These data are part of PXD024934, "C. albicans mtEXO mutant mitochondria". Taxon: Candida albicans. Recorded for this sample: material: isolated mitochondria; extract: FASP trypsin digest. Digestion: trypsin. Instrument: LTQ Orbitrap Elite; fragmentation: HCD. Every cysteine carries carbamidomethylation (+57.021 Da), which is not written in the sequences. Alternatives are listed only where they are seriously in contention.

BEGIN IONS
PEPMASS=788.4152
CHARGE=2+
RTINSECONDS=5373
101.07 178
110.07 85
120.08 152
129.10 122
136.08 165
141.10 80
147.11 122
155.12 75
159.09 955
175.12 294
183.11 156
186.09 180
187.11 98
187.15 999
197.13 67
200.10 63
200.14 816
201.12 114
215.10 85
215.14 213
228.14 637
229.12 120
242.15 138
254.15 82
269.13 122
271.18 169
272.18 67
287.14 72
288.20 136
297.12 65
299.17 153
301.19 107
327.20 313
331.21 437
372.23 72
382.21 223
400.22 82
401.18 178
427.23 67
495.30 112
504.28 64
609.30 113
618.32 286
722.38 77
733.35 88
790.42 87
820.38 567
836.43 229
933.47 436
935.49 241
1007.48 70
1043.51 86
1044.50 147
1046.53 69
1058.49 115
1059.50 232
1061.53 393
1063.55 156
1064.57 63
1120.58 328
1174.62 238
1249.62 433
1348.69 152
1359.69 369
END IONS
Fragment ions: Q immonium at 101.07 | Y immonium at 136.08 | y1 at 175.12 | a2 at 200.14 | b2 at 228.14 | b3 at 327.20 | y3 at 331.21 | y5 at 609.30 | y6 at 722.38 | y7 at 836.43 | y8 at 935.49 | y9-NH3 at 1046.53 | y9 at 1063.55 | y10 at 1120.58 | y11 at 1249.62 | y12 at 1348.69
ID: NLVEGQVNLYDGVR
Assignment confidence: 99%
Share of listed intensity explained: 35%
Bonds covered: 10 of 13
Protein match: Malate synthase (MLS1, Q5APD2)
Measured neutral mass: 1574.816 Da
Order not shown by the fragments: N1-L2, Y10-D11, G12-V13
Further peaks fit a co-eluting peptide: TIGGALQISDNSELR, charge 2, m/z 787.42; its peaks: b2 at 215.14 | y2 at 288.20 | b5 at 400.22 | y4 at 504.28 | y5 at 618.32 | y6 at 733.35 | y7 at 820.38 | y8 at 933.47 | y9 at 1061.53 | y10 at 1174.62 | y13 at 1359.69